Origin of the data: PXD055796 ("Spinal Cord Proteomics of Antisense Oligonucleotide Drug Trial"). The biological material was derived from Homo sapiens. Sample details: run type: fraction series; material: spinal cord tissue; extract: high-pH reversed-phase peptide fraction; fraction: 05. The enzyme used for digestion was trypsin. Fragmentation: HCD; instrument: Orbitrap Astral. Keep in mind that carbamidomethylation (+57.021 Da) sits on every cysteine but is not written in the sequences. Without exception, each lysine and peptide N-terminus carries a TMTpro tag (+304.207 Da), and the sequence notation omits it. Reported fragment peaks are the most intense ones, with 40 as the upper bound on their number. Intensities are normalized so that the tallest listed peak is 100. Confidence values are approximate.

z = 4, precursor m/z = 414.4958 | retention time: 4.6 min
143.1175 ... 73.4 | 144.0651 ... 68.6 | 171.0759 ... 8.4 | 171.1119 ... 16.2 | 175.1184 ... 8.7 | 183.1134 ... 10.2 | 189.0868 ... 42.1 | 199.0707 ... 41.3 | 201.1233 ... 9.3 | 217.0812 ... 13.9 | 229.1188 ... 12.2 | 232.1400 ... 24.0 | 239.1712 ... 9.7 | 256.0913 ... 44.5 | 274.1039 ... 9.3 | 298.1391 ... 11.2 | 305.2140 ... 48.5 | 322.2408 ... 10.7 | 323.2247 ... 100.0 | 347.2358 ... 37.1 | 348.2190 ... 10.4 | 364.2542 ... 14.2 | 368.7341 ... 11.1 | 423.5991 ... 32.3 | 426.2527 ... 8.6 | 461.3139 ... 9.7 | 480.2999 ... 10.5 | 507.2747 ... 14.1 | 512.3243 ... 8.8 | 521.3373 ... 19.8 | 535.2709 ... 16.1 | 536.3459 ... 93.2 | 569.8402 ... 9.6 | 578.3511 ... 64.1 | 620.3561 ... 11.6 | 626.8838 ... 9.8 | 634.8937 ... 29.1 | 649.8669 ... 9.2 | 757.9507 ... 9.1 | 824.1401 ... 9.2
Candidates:
1. DSLALDKER - 0.90
Mods: only the fixed ones | Molecular formula: C59[13C]14H125N15[15N]4O23 | Theoretical neutral mass: 1653.9547 Da | Precursor mass error: -0.4 ppm | Explained intensity: 10% | Cleavages seen: 5 of 8 | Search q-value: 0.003 | From protein: Zinc finger CCCH domain-containing protein 13 (ZC3H13, Q5T200) | Residues: 1408-1416
Assigned peaks: y1 (175.1184) | tag ion (305.2140) | y3++ (368.7341) | y4++ (426.2527) | b2 (507.2747) | b3 (620.3561)